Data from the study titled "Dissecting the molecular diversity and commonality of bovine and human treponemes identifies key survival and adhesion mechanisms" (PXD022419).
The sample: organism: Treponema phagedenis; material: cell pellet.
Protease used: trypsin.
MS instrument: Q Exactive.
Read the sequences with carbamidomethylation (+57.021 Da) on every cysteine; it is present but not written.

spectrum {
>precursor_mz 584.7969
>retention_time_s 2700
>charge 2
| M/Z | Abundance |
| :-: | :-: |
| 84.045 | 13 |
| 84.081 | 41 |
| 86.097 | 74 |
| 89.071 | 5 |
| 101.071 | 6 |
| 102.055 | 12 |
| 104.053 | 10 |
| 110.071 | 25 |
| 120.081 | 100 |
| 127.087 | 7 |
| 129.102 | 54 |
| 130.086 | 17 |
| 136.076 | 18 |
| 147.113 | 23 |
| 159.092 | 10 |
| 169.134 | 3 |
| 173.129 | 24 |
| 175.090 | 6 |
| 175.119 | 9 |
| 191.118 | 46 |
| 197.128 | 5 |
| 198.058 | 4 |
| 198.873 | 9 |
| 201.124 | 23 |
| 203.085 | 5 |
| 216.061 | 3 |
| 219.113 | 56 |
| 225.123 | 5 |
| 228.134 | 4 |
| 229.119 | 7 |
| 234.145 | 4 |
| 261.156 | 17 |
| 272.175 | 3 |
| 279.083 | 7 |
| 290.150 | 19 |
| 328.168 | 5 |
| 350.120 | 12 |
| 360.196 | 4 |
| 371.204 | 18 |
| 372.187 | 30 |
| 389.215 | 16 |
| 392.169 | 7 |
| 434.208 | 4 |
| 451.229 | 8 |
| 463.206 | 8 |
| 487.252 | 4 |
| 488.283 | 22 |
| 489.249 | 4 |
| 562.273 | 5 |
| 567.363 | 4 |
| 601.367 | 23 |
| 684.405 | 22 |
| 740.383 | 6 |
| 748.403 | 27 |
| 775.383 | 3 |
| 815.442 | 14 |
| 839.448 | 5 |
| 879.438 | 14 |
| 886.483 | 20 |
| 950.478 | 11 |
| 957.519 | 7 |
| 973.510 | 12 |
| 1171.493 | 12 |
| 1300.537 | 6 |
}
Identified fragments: y1 (147.113), y2 (261.156), y3 (389.215), y4 (488.283), y5 (601.367), y6 (748.403), y7 (879.438), y8 (950.478), b2 (219.113), b3 (290.150), y1-H2O (129.102), y1-NH3 (130.086), y3-H2O (371.204), y3-NH3 (372.187), y6-CH4SO (684.405), y7-CH4SO (815.442), y8-CH4SO (886.483), y9-CH4SO (957.519), a2 (191.118), int. AM-CO (175.090), int. AM (203.085), int. VQ (228.134), int. MM(+15.99) (279.083), int. AMM(+15.99) (350.120), int. M(+15.99)LV (360.196), int. MM(+15.99)L (392.169), int. AMM(+15.99)L (463.206), imm. Q-NH3 (84.045), imm. K-NH3 (84.081), imm. L/I (86.097), imm. Q (101.071), imm. M (104.053), imm. F (120.081)
Top candidate: FAAMM(+15.99)LVQNK
Match confidence: high
Formula: C51H85N13O14S2; Calculated mass: 1167.5780 Da; Mass error: +1.0 ppm; Bonds covered: 8 of 9